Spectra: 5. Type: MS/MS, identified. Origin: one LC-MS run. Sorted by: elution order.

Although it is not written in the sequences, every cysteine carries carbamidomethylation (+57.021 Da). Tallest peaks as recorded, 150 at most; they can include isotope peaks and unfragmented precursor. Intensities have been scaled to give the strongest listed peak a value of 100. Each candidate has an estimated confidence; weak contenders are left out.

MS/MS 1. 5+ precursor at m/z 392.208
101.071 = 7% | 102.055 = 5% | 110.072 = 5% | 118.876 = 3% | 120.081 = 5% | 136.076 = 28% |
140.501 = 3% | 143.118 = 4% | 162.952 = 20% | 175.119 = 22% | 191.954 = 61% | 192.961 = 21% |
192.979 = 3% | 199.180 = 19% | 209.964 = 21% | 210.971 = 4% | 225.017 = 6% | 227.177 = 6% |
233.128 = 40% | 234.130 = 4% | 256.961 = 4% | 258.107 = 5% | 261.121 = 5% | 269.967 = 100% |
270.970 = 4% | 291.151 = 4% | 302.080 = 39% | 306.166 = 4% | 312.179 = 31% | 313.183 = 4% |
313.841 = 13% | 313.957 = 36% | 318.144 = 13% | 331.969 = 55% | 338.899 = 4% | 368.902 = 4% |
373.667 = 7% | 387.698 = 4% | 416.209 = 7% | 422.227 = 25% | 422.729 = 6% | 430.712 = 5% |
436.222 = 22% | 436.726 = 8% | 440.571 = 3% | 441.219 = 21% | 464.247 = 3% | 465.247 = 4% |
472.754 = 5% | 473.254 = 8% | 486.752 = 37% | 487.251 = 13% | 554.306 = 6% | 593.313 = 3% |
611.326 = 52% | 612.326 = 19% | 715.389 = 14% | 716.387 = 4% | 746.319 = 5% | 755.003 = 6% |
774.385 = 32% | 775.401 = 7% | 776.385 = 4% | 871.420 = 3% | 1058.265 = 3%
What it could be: {"LLDHVHQEIPYGLEHR via the M+1 peak": 0.99}
Marked peaks:
| m/z | ion |
|---|---|
| 101.07 | imm Q |
| 102.06 | imm E |
| 110.07 | imm H |
| 136.08 | imm Y |
| 175.12 | y1 |
| 199.18 | a2 |
| 227.18 | b2 |
| 291.15 | y7^3+ |
| 306.17 | y5^2+ |
| 312.18 | y2 |
| 313.18 | y2 isotope |
| 318.14 | internal PYG |
| 387.70 | y6^2+ |
| 422.23 | b7^2+ |
| 422.73 | b7^2+ isotope |
| 436.22 | y7^2+ |
| 436.73 | y7^2+ isotope |
| 441.22 | y3 |
| 465.25 | internal LDHV |
| 486.75 | b8^2+ |
| 487.25 | b8^2+ isotope |
| 554.31 | y4 |
| 593.31 | y5-18 |
| 611.33 | y5 |
| 612.33 | y5 isotope |
| 715.39 | b6 |
| 716.39 | b6 isotope |
| 774.39 | y6 |

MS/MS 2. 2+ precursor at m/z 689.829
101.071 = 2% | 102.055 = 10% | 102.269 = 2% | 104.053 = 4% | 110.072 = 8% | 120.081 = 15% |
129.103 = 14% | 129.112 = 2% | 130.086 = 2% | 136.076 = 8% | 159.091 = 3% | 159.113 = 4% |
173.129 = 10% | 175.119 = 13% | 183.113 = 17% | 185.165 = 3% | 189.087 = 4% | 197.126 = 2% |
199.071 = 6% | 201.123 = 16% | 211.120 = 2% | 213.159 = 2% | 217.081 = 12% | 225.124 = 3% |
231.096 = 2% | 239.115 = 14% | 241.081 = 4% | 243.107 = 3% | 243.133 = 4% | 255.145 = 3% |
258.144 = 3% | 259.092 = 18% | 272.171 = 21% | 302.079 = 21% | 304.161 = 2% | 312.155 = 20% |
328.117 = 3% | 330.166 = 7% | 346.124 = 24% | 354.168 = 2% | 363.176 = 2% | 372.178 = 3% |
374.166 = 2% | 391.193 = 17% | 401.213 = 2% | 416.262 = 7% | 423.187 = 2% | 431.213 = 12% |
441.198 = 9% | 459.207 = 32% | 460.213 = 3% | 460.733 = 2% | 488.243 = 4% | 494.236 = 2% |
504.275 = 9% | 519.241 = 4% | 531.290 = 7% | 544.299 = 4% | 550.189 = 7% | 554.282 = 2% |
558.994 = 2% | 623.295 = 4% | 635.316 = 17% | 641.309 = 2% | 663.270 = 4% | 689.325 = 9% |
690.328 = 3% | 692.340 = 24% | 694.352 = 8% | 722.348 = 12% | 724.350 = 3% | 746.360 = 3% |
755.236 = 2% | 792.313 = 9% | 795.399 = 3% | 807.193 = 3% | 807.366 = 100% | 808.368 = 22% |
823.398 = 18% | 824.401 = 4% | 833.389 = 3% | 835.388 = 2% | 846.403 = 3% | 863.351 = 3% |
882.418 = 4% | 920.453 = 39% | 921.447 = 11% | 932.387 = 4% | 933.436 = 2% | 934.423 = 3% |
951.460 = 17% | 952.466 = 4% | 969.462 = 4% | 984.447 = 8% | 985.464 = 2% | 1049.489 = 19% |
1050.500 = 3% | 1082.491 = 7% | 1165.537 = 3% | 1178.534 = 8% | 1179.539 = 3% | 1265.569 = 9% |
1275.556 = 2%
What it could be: {"LSEEIN(+0.98)GMISER": 0.99}
Marked peaks:
| m/z | ion |
|---|---|
| 102.06 | imm E |
| 104.05 | imm M |
| 129.11 | imm R |
| 173.13 | a2 |
| 175.12 | y1 |
| 183.11 | b2-18 |
| 189.09 | internal SE-28 |
| 199.07 | internal SE-18 |
| 201.12 | b2 |
| 217.08 | internal SE |
| 225.12 | internal EI-18 |
| 231.10 | internal EE-28 |
| 241.08 | internal EE-18 |
| 243.13 | internal EI |
| 259.09 | internal EE |
| 304.16 | y2 |
| 312.16 | b3-18 |
| 330.17 | b3 |
| 346.12 | internal SEE |
| 354.17 | internal EEI-18 |
| 372.18 | internal EEI |
| 374.17 | y3-17 |
| 391.19 | y3 |
| 431.21 | a4 |
| 441.20 | b4-18 |
| 459.21 | b4 |
| 460.21 | b4 isotope |
| 460.73 | y8^2+ |
| 504.28 | y4 |
| 554.28 | b5-18 |
| 635.32 | y5 |
| 692.34 | y6 |
| 807.37 | y7 |
| 808.37 | y7 isotope |
| 920.45 | y8 |
| 1049.49 | y9 |
| 1050.50 | y9 isotope |
| 1178.53 | y10 |
| 1179.54 | y10 isotope |
| 1265.57 | y11 |

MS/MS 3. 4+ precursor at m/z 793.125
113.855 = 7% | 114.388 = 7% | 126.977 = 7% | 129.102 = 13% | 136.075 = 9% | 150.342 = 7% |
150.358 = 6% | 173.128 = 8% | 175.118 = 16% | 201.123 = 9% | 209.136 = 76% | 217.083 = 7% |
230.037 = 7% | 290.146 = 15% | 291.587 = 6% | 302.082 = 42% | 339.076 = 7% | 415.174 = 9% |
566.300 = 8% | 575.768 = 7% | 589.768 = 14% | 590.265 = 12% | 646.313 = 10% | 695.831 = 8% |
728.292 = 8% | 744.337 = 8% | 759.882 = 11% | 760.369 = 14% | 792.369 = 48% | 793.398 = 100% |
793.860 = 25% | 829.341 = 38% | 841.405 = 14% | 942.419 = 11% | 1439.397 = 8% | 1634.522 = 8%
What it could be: {"RPWEQQTDHLVQYPSTM(+15.99)LLTADHDDR via the M+1 peak": 0.90}
Marked peaks:
| m/z | ion |
|---|---|
| 136.08 | imm Y |
| 175.12 | y1 |
| 217.08 | internal TD |
| 290.15 | y2 |
| 415.17 | y7^2+ |
| 589.77 | b9^2+ |
| 590.27 | b9^2+ isotope |
| 646.31 | b10^2+ |
| 728.29 | y6 |
| 744.34 | y13^2+ |
| 759.88 | b12^2+ |
| 829.34 | y7 |
| 841.41 | b13^2+ |
| 942.42 | y8 |

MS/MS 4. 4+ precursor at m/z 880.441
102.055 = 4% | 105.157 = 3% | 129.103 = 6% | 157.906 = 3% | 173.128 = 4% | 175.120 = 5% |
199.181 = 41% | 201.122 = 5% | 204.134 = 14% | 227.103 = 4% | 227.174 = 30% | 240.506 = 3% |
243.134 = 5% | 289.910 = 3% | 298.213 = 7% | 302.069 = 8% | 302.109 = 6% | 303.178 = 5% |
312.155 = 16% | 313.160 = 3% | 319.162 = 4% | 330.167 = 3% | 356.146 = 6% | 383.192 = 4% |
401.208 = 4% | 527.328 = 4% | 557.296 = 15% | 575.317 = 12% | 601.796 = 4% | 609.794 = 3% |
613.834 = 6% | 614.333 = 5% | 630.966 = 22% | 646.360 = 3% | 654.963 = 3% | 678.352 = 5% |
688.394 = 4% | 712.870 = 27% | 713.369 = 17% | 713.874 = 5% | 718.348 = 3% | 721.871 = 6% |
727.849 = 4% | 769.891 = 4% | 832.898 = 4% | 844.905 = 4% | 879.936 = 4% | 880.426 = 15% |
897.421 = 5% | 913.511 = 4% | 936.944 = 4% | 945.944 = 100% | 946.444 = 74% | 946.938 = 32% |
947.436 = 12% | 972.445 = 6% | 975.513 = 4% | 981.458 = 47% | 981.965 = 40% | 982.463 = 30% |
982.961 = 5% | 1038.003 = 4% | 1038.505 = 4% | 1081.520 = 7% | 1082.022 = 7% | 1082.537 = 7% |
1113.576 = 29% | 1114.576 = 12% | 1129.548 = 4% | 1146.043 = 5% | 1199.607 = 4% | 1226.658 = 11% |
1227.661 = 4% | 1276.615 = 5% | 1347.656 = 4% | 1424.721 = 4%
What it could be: {"LIATQKEEEALESIAPEETSAECGEILKQDGK via the M+2 peak": 0.99}
Marked peaks:
| m/z | ion |
|---|---|
| 102.06 | imm E |
| 129.10 | y1-18 |
| 173.13 | internal SI-28 |
| 199.18 | a2 |
| 201.12 | internal SI |
| 204.13 | y2 |
| 227.10 | internal PE |
| 227.17 | b2 |
| 243.13 | internal LE |
| 298.21 | b3 |
| 312.16 | internal LES-18 |
| 313.16 | internal LES-18 isotope |
| 319.16 | y3 |
| 330.17 | internal LES |
| 356.15 | internal PEE |
| 383.19 | y10^3+ |
| 527.33 | b5 |
| 557.30 | b10^2+ |
| 575.32 | y5 |
| 613.83 | b11^2+ |
| 614.33 | b11^2+ isotope |
| 630.97 | y17^3+ |
| 678.35 | b12^2+ |
| 688.39 | y6 |
| 712.87 | b13-18^2+ |
| 713.37 | b13-18^2+ isotope |
| 713.87 | b13-18^2+ 2nd isotope |
| 721.87 | b13^2+ |
| 769.89 | b14-17^2+ |
| 832.90 | y15^2+ |
| 879.94 | p^4+ |
| 897.42 | y16^2+ |
| 913.51 | b8 |
| 936.94 | y17-18^2+ |
| 945.94 | y17^2+ |
| 946.44 | y17^2+ isotope |
| 946.94 | y17^2+ 2nd isotope |
| 947.44 | y17^2+ 3rd isotope |
| 972.45 | y18-18^2+ |
| 981.46 | y18^2+ |
| 981.97 | y18^2+ isotope |
| 982.46 | y18^2+ 2nd isotope |
| 982.96 | y18^2+ 3rd isotope |
| 1038.00 | y19^2+ |
| 1038.51 | y19^2+ isotope |
| 1081.52 | y20^2+ |
| 1082.02 | y20^2+ isotope |
| 1113.58 | b10 |
| 1114.58 | b10 isotope |
| 1129.55 | y10-18 |
| 1146.04 | y21^2+ |
| 1226.66 | b11 |
| 1227.66 | b11 isotope |
| 1276.62 | y11 |
| 1347.66 | y12 |
| 1424.72 | b13-18 |

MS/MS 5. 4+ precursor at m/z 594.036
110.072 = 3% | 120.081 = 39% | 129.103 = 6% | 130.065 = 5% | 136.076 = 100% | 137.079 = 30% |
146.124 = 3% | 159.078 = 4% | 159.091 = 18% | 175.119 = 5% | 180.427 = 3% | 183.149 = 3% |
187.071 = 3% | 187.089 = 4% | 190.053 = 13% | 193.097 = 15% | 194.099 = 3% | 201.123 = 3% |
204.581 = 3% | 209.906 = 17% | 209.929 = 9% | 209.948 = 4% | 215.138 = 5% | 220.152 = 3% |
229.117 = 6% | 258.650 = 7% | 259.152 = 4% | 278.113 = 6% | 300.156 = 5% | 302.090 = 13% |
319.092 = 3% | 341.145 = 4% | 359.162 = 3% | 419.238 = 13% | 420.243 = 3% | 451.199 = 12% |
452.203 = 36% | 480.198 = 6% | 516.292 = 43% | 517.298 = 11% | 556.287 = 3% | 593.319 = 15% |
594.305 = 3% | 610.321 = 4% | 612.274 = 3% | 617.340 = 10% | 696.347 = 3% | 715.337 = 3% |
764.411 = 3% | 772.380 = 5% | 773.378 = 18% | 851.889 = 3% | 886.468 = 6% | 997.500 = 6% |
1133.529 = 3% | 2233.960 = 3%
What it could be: {"YNANGYDKDPIEIDFTPPFR via the M+1 peak": 0.85}
Marked peaks:
| m/z | ion |
|---|---|
| 120.08 | imm F |
| 136.08 | imm Y |
| 137.08 | imm Y isotope |
| 175.12 | y1 |
| 201.12 | internal ID-28 |
| 229.12 | internal ID |
| 258.65 | y4^2+ |
| 259.15 | y4^2+ isotope |
| 278.11 | b2 |
| 419.24 | y3 |
| 420.24 | y3 isotope |
| 516.29 | y4 |
| 517.30 | y4 isotope |
| 617.34 | y5 |
| 764.41 | y6 |

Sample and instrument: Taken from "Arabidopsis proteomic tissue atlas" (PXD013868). The sample material stems from Arabidopsis thaliana. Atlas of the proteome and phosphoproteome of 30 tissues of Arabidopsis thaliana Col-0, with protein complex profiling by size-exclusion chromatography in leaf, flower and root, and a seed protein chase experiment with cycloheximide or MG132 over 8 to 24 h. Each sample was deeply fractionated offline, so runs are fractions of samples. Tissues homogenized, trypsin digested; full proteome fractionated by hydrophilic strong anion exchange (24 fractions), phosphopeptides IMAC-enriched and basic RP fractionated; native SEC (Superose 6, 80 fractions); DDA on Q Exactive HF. Sample conditions: strain: Columbia-0; genotype: wild type. The proteins had been digested by trypsin. Acquired on Q Exactive HF with HCD.